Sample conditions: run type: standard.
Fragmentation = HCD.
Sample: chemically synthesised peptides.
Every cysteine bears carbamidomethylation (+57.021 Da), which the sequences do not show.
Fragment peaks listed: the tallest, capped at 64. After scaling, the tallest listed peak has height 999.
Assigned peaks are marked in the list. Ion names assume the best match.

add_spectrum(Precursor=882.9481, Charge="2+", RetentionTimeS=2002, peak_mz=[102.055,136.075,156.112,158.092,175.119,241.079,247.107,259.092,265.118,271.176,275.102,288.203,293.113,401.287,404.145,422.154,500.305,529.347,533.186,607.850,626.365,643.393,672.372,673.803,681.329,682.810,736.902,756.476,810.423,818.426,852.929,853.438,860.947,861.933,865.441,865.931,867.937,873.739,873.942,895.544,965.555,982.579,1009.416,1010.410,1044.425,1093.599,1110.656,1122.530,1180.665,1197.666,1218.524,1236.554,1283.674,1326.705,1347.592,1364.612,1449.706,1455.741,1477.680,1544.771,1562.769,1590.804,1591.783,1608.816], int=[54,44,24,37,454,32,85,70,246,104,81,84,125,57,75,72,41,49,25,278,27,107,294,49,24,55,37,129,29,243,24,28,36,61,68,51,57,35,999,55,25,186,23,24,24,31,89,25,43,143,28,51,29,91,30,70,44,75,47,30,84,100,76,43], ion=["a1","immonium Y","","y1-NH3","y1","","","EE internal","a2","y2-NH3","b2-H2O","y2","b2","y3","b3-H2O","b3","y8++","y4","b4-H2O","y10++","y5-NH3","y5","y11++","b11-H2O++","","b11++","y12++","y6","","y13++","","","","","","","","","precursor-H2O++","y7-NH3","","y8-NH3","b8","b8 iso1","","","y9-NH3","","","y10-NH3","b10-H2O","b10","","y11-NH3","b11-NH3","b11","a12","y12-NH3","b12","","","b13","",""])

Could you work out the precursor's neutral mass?
From (m/z − 1.00728) × 2 we get 1763.882 Da.

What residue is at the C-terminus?
Residue: arginine (R).

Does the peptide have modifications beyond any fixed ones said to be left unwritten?
No, none.

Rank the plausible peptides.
{"EYEESQSRLNQILR": "firm"}

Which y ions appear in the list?
y1, y2, y3, y4, y5, y6, y8, y10, y11, y12 and y13.